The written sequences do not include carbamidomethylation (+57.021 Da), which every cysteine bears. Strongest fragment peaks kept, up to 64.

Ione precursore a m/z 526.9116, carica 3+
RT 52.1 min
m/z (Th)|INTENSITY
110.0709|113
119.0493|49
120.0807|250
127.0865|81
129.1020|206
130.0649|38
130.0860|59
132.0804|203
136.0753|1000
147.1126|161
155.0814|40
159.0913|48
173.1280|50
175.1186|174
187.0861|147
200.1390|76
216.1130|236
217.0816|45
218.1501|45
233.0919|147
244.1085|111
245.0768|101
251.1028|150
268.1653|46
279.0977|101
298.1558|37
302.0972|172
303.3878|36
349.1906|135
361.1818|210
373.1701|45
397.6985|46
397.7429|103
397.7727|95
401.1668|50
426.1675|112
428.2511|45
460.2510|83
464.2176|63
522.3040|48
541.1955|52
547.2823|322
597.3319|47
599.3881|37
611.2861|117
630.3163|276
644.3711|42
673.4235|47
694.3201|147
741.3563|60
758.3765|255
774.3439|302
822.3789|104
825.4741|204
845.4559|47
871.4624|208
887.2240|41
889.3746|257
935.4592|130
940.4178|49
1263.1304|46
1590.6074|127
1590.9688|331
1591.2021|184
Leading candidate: GWDEGVIQM[Oxidation]SVGER - firm, 99%
Calculated monoisotopic mass: 1577.7144 Da
Error: -0.9 ppm
Explained intensity: 27%
Backbone bonds with an ion: 8 of 13
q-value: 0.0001
Source protein: peptidylprolyl isomerase (Q8MTB4)
Position in protein: 59-72
Neutral mass: 1577.713 Da
Fragment ions: y1 +R 175.1186 | y3 +GE 361.1818 | y4 +V 460.2510 | y5 +S 547.2823 | y6 +M[Oxidation] 694.3201 | y7 +Q 822.3789 | y8 +I 935.4592 | b2 +GW 244.1085 | y6-CH4SO 630.3163 | y7-CH4SO 758.3765 | y8-CH4SO 871.4624 | a2 216.1130 | immonium W 159.0913
Likely co-fragmented peptide: YDYFDMAK, charge 2, m/z 526.72; its peaks: y1 147.1126 | y2 218.1501 | b2 279.0977 | y3 349.1906 | y4 464.2176 | y5 611.2861 | y6 774.3439 | y7 889.3746

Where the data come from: The analysed material came from Schistosoma mansoni. Dissected worm fragments were sonicated, denatured with RapiGest, reduced, alkylated and trypsin-digested; 700 ng of peptides per run were separated over a 90 min gradient on a Q Exactive HF in positive mode with Top16 DDA. Sample conditions: material: esophageal fragment of adult worm; time: adult, 45 days after mouse infection. The peptides result from digestion with trypsin. Spectra were acquired on Q Exactive HF.